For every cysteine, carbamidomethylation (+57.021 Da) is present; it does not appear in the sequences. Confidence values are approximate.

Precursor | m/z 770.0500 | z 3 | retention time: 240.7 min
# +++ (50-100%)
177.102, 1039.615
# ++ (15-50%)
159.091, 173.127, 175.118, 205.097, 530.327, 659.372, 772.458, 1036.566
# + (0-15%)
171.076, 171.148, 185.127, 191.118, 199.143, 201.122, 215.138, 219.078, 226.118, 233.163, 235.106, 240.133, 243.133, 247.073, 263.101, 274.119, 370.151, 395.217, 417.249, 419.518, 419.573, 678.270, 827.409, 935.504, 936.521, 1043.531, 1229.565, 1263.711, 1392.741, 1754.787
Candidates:
- GFFDPNTHENLTYLQ[Deamidated]LLER | very high, 99%
Elemental formula: C105H154N26O33; Precursor error: +4.8 ppm; Explained intensity: 51%; Cleavages seen: 10 of 18; Order not shown by the fragments: G1-F2, F3-H8, N10-L11, L17-E18
Peaks accounted for: 175.118 -> y1; 177.102 -> a2; 205.097 -> b2; 215.138 -> int(LT); 235.106 -> int(FD-CO); 243.133 -> int(LQ[Deamidated]); 263.101 -> int(FD); 417.249 -> y3; 530.327 -> y4; 659.372 -> y5; 772.458 -> y6; 935.504 -> y7; 1036.566 -> y8; 1043.531 -> y17-H2O^2; 1263.711 -> y10; 1392.741 -> y11

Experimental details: The sample originates from Homo sapiens. Conditions of this sample: material: eutopic endometrial stromal cells; clinical group: control (no endometriosis); method: SILAC spike-in standard, Q Exactive LC-MS/MS. Protease for the digest: trypsin. The peptide ions were fragmented by HCD.